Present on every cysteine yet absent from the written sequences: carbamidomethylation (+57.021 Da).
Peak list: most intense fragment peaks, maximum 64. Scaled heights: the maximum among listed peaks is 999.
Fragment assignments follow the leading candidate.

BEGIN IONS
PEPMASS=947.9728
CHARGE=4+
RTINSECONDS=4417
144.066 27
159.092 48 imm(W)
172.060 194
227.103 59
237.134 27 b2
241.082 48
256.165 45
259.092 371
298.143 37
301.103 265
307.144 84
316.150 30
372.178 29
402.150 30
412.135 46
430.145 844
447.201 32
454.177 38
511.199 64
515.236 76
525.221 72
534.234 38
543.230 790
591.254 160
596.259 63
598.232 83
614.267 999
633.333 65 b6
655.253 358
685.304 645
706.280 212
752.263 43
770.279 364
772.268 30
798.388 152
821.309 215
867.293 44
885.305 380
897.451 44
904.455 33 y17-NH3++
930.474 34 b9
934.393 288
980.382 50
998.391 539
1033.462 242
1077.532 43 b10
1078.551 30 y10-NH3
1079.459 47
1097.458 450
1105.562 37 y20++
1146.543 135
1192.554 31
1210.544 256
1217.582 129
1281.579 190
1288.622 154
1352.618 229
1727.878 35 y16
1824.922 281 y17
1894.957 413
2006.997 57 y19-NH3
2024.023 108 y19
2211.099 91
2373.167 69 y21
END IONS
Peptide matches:
1) HVPEAVPEAFPELYWQAPPSYLGDRVSSYGGTLR (0.90)
Modified residues: none | Elemental formula: C175H254N44O51 | Theoretical neutral mass: 3787.8635 Da | Mass error: -0.4 ppm | Share of listed intensity explained: 8% | Bond coverage: 9 of 33 | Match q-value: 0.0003 | Protein: Laminin subunit alpha-5 (LAMA5, O15230) | Protein's organism: Homo sapiens | Residues the ladder does not order: H1-V2, P3-V6, P7-A9, P11-L13, Q16-A17, P19-R34

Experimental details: The sample derives from Homo sapiens. Conditions of this sample: material: laser-microdissected glomeruli (FFPE kidney biopsy); clinical group: C3 glomerulonephritis. Proteolytic enzyme: trypsin.